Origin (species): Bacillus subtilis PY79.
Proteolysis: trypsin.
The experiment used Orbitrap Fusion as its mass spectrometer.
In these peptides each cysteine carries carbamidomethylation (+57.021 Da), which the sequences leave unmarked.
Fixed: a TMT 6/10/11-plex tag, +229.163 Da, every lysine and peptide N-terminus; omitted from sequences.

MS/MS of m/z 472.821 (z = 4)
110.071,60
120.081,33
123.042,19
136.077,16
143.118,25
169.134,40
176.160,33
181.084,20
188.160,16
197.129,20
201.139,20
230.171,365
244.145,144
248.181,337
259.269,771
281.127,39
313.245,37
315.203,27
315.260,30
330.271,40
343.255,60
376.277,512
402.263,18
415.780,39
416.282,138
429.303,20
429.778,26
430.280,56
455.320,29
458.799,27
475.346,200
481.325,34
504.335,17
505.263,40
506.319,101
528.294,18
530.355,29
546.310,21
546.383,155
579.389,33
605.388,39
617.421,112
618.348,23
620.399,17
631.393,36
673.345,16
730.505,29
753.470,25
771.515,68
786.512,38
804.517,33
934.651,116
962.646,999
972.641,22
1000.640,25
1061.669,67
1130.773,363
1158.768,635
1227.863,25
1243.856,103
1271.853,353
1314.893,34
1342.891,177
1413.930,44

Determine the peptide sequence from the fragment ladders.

A precursor at m/z 472.821 with charge 4+ means a neutral mass of 1887.255 Da.

y series (read from the C-terminus; start 19.018, water plus a proton):
y1 376.277: +357.259 = K(+229.16)
y2 475.346: +99.069 = V
y3 546.383: +71.037 = A
y4 617.421: +71.038 = A
y5 730.505: +113.084 = L/I
Whole peptide (MH+) minus the last y ion: 1157.76 = residues not identified by this step

The b ladder begins at 1.007 (a proton) and is read from the N-terminus:
b1 343.255: +342.248 = L/I with the terminal +229.16
b2 506.319: +163.064 = Y
b3 605.388: +99.069 = V
b4 962.646: +357.258 = K(+229.16)
b6 1158.768: +196.122 = perhaps P + V (order unknown)
b7 1271.853: +113.085 = L/I
b8 1342.891: +71.038 = A
b9 1413.930: +71.039 = A
Taking water and the last b ion from MH+ leaves 456.32 = perhaps K(+229.16) + V (order unknown)

Combined: LYVK[196.122]LAAVK. These steps give only the mass of each gap. L stands for leucine or isoleucine, which have the same mass.

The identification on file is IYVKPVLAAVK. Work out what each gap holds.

PV accounts for the 196.122 gap (calc. 196.121).
The peptide's calculated mass is 1887.253 Da.

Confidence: 99%
Matched peaks: 136.077: immonium Y, 169.134: PV-CO internal, 197.129: PV internal, 230.171: whole tag, 315.260: a1, 343.255: b1, 376.277: y1, 455.320: KP internal, 475.346: y2, 506.319: b2, 530.355: b5(2+), 546.383: y3, 605.388: b3, 617.421: y4, 620.399: YVK internal, 730.505: y5, 934.651: a4, 962.646: b4, 1130.773: a6, 1158.768: b6, 1243.856: a7, 1271.853: b7, 1314.893: a8, 1342.891: b8, 1413.930: b9